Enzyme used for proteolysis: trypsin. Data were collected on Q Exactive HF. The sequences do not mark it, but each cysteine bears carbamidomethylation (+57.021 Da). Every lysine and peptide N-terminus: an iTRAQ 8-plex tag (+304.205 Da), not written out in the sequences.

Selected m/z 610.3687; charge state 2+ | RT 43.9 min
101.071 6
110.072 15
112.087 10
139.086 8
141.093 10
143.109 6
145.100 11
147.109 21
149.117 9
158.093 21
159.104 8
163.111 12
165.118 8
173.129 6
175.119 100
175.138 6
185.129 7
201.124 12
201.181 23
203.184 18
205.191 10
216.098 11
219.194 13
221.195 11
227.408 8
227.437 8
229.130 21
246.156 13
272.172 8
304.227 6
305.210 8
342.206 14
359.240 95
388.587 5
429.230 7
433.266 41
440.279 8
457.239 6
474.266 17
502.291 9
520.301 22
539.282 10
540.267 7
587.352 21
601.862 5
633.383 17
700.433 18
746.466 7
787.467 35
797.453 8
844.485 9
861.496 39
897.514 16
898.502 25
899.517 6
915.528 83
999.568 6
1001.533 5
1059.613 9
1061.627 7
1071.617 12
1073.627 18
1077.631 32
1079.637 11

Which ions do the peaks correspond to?
  175.119 y1
  246.156 y2
  359.240 y3
  474.266 y4
  587.352 y5
  700.433 y6
  787.467 y7
  433.266 b1
  520.301 b2
  633.383 b3
  746.466 b4
  861.496 b5
  158.093 y1-NH3
  229.130 y2-NH3
  457.239 y4-NH3
  342.206 y6-NH3++
  502.291 b2-H2O
  844.485 b5-NH3
  601.862 prec-NH3++
  173.129 internal SL-CO
  185.129 internal LA
  201.124 internal SL
  429.230 internal SLLD
  101.071 Imm-Q
  112.087 Imm-R-NH3
  305.210 cleaved tag

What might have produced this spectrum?
1) QSLLDLAR: secure

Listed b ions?
b1, b2, b3, b4 and b5.

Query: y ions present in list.
y1, y2, y3, y4, y5, y6 and y7.

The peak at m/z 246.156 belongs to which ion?
The ion at m/z 246.156 is y2, corresponding to the last 2 residues (AR), charge 1+.

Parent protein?
Branched-chain-amino-acid aminotransferase (BCAT2, A0A452DW49), residues 300 to 307.